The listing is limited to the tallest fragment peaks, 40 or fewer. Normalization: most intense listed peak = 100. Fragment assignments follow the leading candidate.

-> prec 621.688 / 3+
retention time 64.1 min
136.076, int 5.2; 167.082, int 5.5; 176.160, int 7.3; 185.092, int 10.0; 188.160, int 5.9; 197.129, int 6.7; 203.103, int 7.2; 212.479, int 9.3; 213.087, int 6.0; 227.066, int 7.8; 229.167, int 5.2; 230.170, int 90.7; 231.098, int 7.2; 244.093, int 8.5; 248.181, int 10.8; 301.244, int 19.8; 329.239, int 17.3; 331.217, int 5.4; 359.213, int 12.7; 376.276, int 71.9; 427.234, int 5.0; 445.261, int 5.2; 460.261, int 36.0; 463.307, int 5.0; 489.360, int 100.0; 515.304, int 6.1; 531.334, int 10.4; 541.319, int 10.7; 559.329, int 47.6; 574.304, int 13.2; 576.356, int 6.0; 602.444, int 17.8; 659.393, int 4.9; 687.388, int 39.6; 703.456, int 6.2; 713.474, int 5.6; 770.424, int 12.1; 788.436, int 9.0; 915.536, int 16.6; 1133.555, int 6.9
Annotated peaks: y(1) +K(tmt) 376.28, y(2) +L 489.36, y(3) +I 602.44, b(1) +(tmt)-E 359.21, b(2) +T 460.26, b(3) +V 559.33, b(4) +Q 687.39, b(5) +T 788.44, b(8) +TED 1133.56, y(4)-NH3 713.47, b(3)-H2O 541.32, b(5)-H2O 770.42, a(1) 331.22, a(3) 531.33, a(4) 659.39, internal-TT-H2O 185.09, internal-TT 203.10, internal-TE-H2O 213.09, internal-TE 231.10, internal-DQ 244.09, whole tag 230.17
Peptide call: (tmt)-ETVQTTEDQILK(tmt)
Confidence: high
Mods: a TMT 6/10/11-plex tag on the N-terminus and a TMT 6/10/11-plex tag on K12
Share of listed intensity explained: 76%
Bonds covered: 9 of 11
Order not fixed by the main ion series: T6-D8

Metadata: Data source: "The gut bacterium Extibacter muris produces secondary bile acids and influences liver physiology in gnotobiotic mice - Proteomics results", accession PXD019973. The sample material stems from Mus musculus. Conditions of this sample: material: liver. Protein cleavage by trypsin. Data were collected on Q Exactive HF.